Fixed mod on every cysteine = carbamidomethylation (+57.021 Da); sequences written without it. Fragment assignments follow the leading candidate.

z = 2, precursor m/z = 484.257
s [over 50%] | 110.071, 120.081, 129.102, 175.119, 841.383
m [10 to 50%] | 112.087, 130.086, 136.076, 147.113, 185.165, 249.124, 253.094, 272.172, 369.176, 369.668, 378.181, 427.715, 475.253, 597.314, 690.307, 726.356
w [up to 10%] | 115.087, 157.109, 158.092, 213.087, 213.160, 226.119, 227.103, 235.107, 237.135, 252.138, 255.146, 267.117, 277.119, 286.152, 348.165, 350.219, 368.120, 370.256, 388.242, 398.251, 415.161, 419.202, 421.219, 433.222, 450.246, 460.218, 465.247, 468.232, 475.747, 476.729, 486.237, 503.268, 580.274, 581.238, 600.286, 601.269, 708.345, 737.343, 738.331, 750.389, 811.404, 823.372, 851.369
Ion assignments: 110.071 (imm H) | 112.087 (imm R-NH3) | 157.109 (y1-H2O) | 158.092 (y1-NH3) | 175.119 (y1) | 185.165 (a2) | 213.160 (b2) | 237.135 (internal-VH) | 252.138 (y4^2) | 253.094 (internal-HD) | 350.219 (b3) | 368.120 (internal-HDD) | 369.176 (y6-H2O^2) | 369.668 (y6-NH3^2) | 378.181 (y6^2) | 388.242 (y3) | 419.202 (y7-NH3^2) | 427.715 (y7^2) | 465.247 (b4) | 475.253 (p-H2O^2) | 475.747 (p-NH3^2) | 486.237 (y4-NH3) | 503.268 (y4) | 580.274 (b5) | 600.286 (y5-H2O) | 601.269 (y5-NH3) | 737.343 (y6-H2O) | 738.331 (y6-NH3)
Sequences that fit:
1. IVHDDGRR: high
Formula: C39H66N16O13 | Calculated monoisotopic mass: 966.4995 Da | Cleavages seen: 6 of 7 | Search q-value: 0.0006 | From protein: Potassium:proton antiporter (GQ588_08725, A0A857DH99) | Position in protein: 29-36 | Measured neutral mass: 966.499 Da | Specificity: one end was not made by the enzyme

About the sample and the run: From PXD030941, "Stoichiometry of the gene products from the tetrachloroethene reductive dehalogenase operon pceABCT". The origin of the sample is Dehalobacter restrictus. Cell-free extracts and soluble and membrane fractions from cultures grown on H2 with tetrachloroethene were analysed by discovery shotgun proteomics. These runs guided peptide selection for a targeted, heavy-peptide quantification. The proteins had been digested by trypsin. MS/MS on Orbitrap Exploris 480, fragmentation by HCD.